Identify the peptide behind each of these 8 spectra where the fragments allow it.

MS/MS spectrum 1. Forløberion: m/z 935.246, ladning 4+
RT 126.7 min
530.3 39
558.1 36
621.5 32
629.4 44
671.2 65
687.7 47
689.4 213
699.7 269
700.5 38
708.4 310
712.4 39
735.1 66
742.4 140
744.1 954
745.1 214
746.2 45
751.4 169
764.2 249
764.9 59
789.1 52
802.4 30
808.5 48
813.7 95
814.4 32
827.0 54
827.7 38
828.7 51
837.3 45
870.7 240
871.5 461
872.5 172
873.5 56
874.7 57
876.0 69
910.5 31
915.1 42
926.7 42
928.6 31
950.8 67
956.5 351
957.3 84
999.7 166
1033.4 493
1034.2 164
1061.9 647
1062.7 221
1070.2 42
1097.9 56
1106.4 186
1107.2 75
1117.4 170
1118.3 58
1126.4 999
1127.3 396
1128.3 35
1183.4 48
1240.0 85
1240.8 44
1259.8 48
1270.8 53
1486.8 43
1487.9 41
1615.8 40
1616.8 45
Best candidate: [TMT6plex]-GDINIEGPSM[Oxidation]NIEGPDLNVEGPEGGLK[TMT6plex]GPK[TMT6plex] with an M+1 precursor, uncertain, 45%; alternatively [TMT6plex]-GDINIEGPSM[Oxidation]NIEGPDLN[Deamidated]VEGPEGGLK[TMT6plex]GPK[TMT6plex], outside chance, 20%; alternatively [TMT6plex]-GDINIEGPSM[Oxidation]N[Deamidated]IEGPDLNVEGPEGGLK[TMT6plex]GPK[TMT6plex], outside chance, 10%
Matched peaks for the first candidate: 530.3 (y3) | 558.1 (y7(2+)) | 629.4 (b4) | 689.4 (y16(3+)) | 699.7 (y10(2+)) | 708.4 (y17(3+)) | 742.4 (b5) | 744.1 (b12(2+)) | 751.4 (y18(3+)) | 764.2 (y11(2+)) | 813.7 (y12(2+)) | 870.7 (y13(2+) or y4-NH3) | 871.5 (b6) | 872.5 (b6+i) | 910.5 (b7-H2O) | 928.6 (b7) | 956.5 (y24(3+)) | 999.7 (b17(2+)) | 1033.4 (y16(2+)) | 1061.9 (y17(2+)) | 1106.4 (b19(2+)) | 1117.4 (y18-H2O(2+)) | 1126.4 (y18(2+)) | 1240.0 (y20(2+)) | 1259.8 (b10) | 1486.8 (b12) | 1487.9 (b12+i) | 1615.8 (b13) | 1616.8 (b13+i)

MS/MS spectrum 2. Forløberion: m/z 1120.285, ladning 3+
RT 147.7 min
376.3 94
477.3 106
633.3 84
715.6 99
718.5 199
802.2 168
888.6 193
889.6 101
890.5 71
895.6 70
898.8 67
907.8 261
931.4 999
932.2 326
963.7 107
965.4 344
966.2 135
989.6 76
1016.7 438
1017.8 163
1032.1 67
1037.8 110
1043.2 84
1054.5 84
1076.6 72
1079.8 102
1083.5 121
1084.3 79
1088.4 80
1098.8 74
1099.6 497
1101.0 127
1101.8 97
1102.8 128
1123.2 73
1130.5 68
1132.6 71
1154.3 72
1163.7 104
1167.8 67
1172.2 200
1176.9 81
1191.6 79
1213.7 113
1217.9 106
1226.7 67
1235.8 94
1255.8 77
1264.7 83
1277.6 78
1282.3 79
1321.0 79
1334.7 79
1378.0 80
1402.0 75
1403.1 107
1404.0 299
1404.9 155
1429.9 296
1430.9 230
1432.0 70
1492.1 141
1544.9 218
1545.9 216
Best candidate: [TMT6plex]-LLGFGSALLDNVDPNPEN[Deamidated]FVGAGIIQTK[TMT6plex], uncertain, 40%; alternatively [TMT6plex]-LLGFGSALLDNVDPN[Deamidated]PENFVGAGIIQTK[TMT6plex], outside chance, 20%; alternatively [TMT6plex]-LLGFGSALLDN[Deamidated]VDPNPENFVGAGIIQTK[TMT6plex], outside chance, 5%
Matched peaks for the first candidate: 376.3 (y1) | 477.3 (y2) | 715.6 (b12(2+)) | 718.5 (y4) | 888.6 (y6) | 889.6 (y6+i) | 965.4 (y16(2+)) | 1016.7 (y8) | 1017.8 (y8+i) | 1098.8 (y9-NH3) | 1172.2 (b20(2+)) | 1191.6 (b21-H2O(2+)) | 1255.8 (b23-H2O(2+)) | 1264.7 (b23(2+)) | 1378.0 (b25(2+) or y11) | 1402.0 (a12) | 1429.9 (b12) | 1430.9 (b12+i) | 1544.9 (b13) | 1545.9 (b13+i)

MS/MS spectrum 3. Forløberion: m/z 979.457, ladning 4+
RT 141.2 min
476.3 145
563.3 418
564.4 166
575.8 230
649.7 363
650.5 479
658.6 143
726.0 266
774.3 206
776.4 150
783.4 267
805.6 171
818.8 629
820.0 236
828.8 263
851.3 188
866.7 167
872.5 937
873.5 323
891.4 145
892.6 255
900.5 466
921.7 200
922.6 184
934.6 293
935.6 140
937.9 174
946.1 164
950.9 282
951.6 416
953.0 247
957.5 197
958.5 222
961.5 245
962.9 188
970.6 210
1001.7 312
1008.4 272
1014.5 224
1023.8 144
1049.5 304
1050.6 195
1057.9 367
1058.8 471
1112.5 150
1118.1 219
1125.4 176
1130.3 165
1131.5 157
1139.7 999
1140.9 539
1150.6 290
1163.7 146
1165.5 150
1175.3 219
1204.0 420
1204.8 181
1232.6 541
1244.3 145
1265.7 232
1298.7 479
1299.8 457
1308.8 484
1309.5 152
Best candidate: [TMT6plex]-LISDFEDTDGEGGAYTDN[Deamidated]ELDEPAEEPLVSSITR, probable, 85%
Explained intensity: 37%
Matched peaks: 476.3 (y4) | 563.3 (y5) | 564.4 (y5+i) | 805.6 (b5) | 872.5 (y8) | 873.5 (y8+i) | 934.6 (b6) | 935.6 (b6+i) | 1001.7 (y9) | 1008.4 (b17(2+) or y18(2+)) | 1049.5 (b7) | 1050.6 (b7+i) | 1058.8 (y19(2+)) | 1112.5 (y10-H2O) | 1150.6 (b8) | 1204.0 (y22(2+)) | 1232.6 (y23(2+)) | 1265.7 (b9) | 1298.7 (y12) | 1299.8 (y12+i) | 1309.5 (b22(2+))

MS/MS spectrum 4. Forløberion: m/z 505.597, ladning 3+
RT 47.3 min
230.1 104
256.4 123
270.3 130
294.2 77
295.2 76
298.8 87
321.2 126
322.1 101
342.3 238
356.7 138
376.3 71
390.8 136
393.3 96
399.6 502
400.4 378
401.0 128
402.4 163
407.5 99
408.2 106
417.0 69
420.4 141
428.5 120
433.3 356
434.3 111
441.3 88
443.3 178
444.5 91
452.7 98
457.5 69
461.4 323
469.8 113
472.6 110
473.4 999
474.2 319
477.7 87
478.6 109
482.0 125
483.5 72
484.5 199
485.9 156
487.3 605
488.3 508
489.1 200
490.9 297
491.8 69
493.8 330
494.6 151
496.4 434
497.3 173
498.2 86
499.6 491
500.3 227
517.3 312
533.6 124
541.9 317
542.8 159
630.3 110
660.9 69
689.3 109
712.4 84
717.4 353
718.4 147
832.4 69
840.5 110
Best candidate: [TMT6plex]-ATHGSN[Deamidated]SLPSSAR, secure, 99%
Explained intensity: 19%
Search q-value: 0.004
Matched peaks: 270.3 (b3(2+)) | 298.8 (b4(2+)) | 342.3 (b5(2+)) | 399.6 (b6(2+)) | 402.4 (b2) | 417.0 (y8(2+)) | 443.3 (b7(2+)) | 517.3 (y5) | 630.3 (y6) | 717.4 (y7) | 718.4 (y7+i) | 832.4 (y8)

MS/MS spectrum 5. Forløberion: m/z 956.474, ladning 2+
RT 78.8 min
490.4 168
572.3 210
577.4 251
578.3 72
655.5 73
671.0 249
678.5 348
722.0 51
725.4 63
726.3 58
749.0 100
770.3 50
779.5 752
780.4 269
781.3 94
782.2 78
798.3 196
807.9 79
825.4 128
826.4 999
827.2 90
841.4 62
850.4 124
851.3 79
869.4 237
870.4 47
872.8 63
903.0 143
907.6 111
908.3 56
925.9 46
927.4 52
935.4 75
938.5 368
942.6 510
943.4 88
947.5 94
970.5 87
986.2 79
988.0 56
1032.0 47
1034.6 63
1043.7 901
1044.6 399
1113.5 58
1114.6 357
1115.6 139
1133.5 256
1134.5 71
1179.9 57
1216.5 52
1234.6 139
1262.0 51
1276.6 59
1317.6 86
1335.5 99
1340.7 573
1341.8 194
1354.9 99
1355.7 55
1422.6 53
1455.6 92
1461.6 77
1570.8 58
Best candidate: VLEDDPEATYTTSGGK[TMT6plex], secure, 99%
Explained intensity: 63%
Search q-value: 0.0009
Matched peaks: 490.4 (y3) | 572.3 (b5) | 577.4 (y4) | 578.3 (y4+i) | 671.0 (y11(2+)) | 678.5 (y5) | 770.3 (a7) | 779.5 (y6) | 798.3 (b7) | 850.4 (y14(2+)) | 869.4 (b8) | 870.4 (b8+i) | 942.6 (y7) | 943.4 (y7+i) | 947.5 (prec-H2O(2+)) | 970.5 (b9) | 1043.7 (y8) | 1044.6 (y8+i) | 1114.6 (y9) | 1133.5 (b10) | 1134.5 (b10+i) | 1216.5 (b11-H2O) | 1234.6 (b11) | 1317.6 (b12-H2O) | 1340.7 (y11) | 1341.8 (y11+i) | 1422.6 (b13) | 1455.6 (y12) | 1461.6 (b14-H2O) | 1570.8 (y13)

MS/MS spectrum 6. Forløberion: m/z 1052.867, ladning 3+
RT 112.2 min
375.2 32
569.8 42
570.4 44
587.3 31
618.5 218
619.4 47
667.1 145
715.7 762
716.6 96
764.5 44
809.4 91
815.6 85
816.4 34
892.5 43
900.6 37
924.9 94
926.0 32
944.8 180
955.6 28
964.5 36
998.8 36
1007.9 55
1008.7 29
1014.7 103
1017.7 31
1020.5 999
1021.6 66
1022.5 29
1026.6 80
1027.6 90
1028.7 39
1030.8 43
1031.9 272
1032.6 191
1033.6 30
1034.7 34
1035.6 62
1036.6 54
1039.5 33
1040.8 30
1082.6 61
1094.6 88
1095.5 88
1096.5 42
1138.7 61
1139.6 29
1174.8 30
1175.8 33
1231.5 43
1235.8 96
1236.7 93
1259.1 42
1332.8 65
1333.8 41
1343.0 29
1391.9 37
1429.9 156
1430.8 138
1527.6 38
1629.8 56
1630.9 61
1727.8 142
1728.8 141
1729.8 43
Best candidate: [TMT6plex]-GS[Phospho]LEITESQSADAEPPPPPK[TMT6plex]PDLSR, probable, 90%
Explained intensity: 65%
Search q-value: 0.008
Matched peaks: 375.2 (y3) | 569.8 (y8(2+)) | 587.3 (y5) | 618.5 (y9(2+)) | 667.1 (y10(2+)) | 715.7 (y11(2+) or b12-H3PO4(2+)) | 764.5 (b12(2+)) | 809.4 (b5) | 815.6 (y13(2+) or b14-H3PO4(2+)) | 892.5 (b6-H2O) | 924.9 (y24-H3PO4(3+)) | 944.8 (y6) | 1020.5 (prec-H3PO4(3+)) | 1039.5 (b7) | 1138.7 (y8) | 1139.6 (y8+i) | 1174.8 (y20(2+)) | 1231.5 (y21(2+)) | 1235.8 (y9) | 1332.8 (y10) | 1333.8 (y10+i) | 1343.0 (b22-H3PO4(2+)) | 1391.9 (b22(2+)) | 1429.9 (y11) | 1430.8 (y11+i) | 1527.6 (b12) | 1629.8 (b14-H3PO4) | 1630.9 (b14-H3PO4+i) | 1727.8 (b14) | 1728.8 (b14+i)

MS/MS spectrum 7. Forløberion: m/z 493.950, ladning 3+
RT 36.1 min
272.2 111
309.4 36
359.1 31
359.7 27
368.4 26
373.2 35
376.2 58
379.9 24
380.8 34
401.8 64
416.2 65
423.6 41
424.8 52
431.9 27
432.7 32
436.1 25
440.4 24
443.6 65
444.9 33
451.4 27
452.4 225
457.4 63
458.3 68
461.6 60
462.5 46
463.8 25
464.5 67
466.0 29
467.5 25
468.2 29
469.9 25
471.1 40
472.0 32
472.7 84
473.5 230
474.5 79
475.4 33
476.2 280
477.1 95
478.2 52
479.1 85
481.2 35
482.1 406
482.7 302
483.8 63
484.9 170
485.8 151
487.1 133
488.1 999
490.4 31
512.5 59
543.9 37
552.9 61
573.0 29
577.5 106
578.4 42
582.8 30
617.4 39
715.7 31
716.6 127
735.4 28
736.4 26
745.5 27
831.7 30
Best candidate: K[TMT6plex]VC[Carbamidomethyl]QGTSNK[TMT6plex], uncertain, 60%; alternatively [TMT6plex]-KVC[Carbamidomethyl]QGTSNK[TMT6plex], outside chance, 15%
Matched peaks for the first candidate: 376.2 (y1) | 452.4 (b6(2+)) | 457.4 (b2) | 487.1 (b7-H2O(2+) or b7-NH3(2+)) | 488.1 (prec-H2O(3+)) | 490.4 (y2) | 577.5 (y3) | 578.4 (y3+i) | 617.4 (b3) | 735.4 (y5) | 745.5 (b4)

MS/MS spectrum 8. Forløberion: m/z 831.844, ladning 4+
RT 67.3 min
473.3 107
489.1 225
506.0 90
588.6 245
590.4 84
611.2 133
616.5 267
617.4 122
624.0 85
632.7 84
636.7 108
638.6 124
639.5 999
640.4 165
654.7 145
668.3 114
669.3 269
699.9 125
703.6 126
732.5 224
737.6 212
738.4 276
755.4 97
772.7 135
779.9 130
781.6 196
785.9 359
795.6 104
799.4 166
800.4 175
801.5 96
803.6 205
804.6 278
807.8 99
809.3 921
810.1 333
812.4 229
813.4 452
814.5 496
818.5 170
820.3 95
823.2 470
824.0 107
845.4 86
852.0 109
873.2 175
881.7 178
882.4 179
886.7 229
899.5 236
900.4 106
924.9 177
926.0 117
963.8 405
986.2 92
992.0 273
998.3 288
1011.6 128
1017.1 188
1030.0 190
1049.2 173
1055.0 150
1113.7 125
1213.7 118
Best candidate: [TMT6plex]-GGSGGSHGGGSGFGGESGGSYGGGEEASGSGGGYGGGSG, probable, 90%
Explained intensity: 17%
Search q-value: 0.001
Matched peaks: 611.2 (y8) | 616.5 (b13(2+)) | 668.3 (y9) | 755.4 (y10) | 812.4 (y11) | 899.5 (y12) | 900.4 (y12+i) | 963.8 (b21(2+)) | 992.0 (b22(2+)) | 1049.2 (b24(2+)) | 1113.7 (b25(2+)) | 1213.7 (b27(2+) or b13-H2O)

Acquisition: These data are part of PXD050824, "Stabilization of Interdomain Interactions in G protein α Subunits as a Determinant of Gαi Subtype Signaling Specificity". Sampled organism(s): Homo sapiens. Proximity-labeling proteomics compared the interaction partners of the closely related G protein subunits Gαi1 and Gαi2 to explain why Gαi1 engages targets such as PDZ-RhoGEF more strongly. Labeled proteins were digested on bead, multiplexed with TMT 11-plex and fractionated, so each run mixes all conditions. Digest: trypsin. Peptides were fragmented with CID and the spectra were recorded on Orbitrap Fusion. The fragment scans are low resolution (about ±0.5 m/z).